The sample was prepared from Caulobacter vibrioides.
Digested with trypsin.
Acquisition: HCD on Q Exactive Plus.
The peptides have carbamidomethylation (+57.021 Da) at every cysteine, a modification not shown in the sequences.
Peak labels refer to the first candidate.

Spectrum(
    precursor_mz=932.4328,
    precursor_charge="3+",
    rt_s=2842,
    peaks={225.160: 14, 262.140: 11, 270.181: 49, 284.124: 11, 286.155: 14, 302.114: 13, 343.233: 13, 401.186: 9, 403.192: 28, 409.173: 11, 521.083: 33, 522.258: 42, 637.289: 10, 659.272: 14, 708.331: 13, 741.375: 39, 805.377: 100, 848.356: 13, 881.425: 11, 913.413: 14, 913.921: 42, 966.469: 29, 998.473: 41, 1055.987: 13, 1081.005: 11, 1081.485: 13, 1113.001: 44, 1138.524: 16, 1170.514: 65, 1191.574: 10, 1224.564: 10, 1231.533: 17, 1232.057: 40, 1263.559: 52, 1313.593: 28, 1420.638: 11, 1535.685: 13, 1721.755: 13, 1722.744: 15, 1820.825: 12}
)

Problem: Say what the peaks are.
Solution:
* 262.140 = y2
* 270.181 = b3
* 284.124 = int. PAD
* 286.155 = int. VW
* 302.114 = int. WD
* 403.192 = y7^2
* 409.173 = y3
* 522.258 = y4
* 637.289 = y5
* 659.272 = int. PADLM[Oxidation]D
* 708.331 = y6
* 741.375 = y7-64
* 805.377 = y7
* 913.413 = y16^2
* 966.469 = y18-64^2
* 998.473 = y18^2
* 1055.987 = y19^2
* 1081.005 = y20-64^2
* 1081.485 = b11-17
* 1113.001 = y20^2
* 1138.524 = y21-64^2
* 1170.514 = y21^2
* 1263.559 = y22^2

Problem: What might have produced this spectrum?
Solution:
#1 AVVWDNDGLGASYRDEEIPADLM[Oxidation]DK, 0.99

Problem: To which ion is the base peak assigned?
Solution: m/z 805.377 is identified as y7, representing the last 7 residues (PADLMDK), charge 1+.

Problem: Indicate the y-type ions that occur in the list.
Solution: y2, y3, y4, y5, y6, y7, y16, y18, y19, y20, y21 and y22.

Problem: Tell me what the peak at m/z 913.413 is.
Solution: Ion y16^2 is the peak at m/z 913.413: the last 16 residues (GASYRDEEIPADLMDK), charge 2+.